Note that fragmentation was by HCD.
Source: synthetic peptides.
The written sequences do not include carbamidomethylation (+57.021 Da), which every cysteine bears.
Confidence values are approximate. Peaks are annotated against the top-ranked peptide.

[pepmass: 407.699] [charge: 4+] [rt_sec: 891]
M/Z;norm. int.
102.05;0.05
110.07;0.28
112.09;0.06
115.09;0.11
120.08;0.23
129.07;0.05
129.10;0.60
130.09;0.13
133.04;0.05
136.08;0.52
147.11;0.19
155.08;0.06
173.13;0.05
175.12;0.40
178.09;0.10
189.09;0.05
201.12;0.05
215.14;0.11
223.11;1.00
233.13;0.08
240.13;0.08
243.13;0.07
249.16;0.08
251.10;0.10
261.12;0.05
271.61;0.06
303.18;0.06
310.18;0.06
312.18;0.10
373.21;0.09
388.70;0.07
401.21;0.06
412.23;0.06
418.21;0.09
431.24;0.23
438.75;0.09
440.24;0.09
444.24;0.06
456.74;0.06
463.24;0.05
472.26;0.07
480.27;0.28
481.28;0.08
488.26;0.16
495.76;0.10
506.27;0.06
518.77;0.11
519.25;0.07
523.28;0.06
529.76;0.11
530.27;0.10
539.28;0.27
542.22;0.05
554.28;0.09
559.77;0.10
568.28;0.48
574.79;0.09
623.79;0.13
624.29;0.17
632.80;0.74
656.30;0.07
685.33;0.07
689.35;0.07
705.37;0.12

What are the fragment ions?
ion	m/z
y1 +R	175.12
y2 +H	312.18
y4 +PA	480.27
y6 +PQ	705.37
y7 2+ +R	431.24
y8 2+ +N	488.26
y9 2+ +C	568.28
y10 2+ +E	632.80
y11 2+ +I	689.35
b2 +SY	251.10
y4-NH3	463.24
y9-NH3 2+	559.77
y10-H2O 2+	623.79
y10-NH3 2+	624.29
a2	223.11
int. IE-CO	215.14
int. IE	243.13
immonium E	102.05
immonium H	110.07
immonium R-NH3	112.09
immonium C(cam)	133.04
immonium Y	136.08

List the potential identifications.
SYIECNRPQPAHR
Confidence in the match: secure
Other candidates: none close